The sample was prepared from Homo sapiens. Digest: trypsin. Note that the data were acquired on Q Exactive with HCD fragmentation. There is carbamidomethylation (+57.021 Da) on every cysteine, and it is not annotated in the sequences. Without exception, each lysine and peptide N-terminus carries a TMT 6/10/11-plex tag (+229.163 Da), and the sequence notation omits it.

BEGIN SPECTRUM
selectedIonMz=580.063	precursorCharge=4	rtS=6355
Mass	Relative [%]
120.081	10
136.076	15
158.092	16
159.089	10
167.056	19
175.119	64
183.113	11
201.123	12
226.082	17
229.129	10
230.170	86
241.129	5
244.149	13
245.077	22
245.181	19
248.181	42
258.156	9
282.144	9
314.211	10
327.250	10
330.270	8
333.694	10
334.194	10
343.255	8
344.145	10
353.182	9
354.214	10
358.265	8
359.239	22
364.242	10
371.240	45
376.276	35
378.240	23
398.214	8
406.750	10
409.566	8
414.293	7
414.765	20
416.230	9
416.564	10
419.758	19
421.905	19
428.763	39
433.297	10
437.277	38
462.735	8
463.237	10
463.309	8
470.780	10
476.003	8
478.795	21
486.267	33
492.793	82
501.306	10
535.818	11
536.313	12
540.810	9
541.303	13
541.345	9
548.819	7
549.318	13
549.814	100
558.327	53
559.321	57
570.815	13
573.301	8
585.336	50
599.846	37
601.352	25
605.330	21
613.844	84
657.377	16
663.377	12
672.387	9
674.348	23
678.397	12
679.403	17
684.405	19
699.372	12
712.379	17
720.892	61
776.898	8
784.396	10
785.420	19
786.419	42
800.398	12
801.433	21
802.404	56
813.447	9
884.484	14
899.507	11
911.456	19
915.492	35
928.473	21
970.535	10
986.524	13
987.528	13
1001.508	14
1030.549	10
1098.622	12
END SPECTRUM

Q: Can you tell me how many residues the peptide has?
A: It contains 17 residues.

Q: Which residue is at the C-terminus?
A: R, arginine.

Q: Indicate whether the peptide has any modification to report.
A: Yes. Modification(s): oxidation on M16.

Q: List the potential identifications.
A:
1) RLQQTQNQVDEVVDIM[+15.9949]R (good, 90%)

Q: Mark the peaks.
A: 175.12 [y1 +R], 314.21 [b3(2+) +RLQ], 378.24 [b4(2+) +Q], 428.76 [b5(2+) +T], 492.79 [b6(2+) +Q], 1098.62 [b7 +N], 549.81 [b7(2+)], 613.84 [b8(2+) +Q], 663.38 [b9(2+) +V], 720.89 [b10(2+) +D], 785.42 [b11(2+) +E], 884.48 [b13(2+) +VV], 158.09 [y1-NH3], 258.16 [y2-CH4SO], 371.24 [y3-CH4SO], 486.27 [y4-CH4SO], 585.34 [y5-CH4SO], 684.41 [y6-CH4SO], 813.45 [y7-CH4SO], 928.47 [y8-CH4SO], 419.76 [b5-H2O(2+)], 540.81 [b7-H2O(2+)], 541.30 [b7-NH3(2+)], 605.33 [b8-NH3(2+)], 712.38 [b10-NH3(2+)], 776.90 [b11-NH3(2+)], 344.15 [internal VDE], 230.17 [tag ion]

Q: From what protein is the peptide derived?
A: Vesicle-associated membrane protein 3 (VAMP3, Q15836), residues 14 to 30.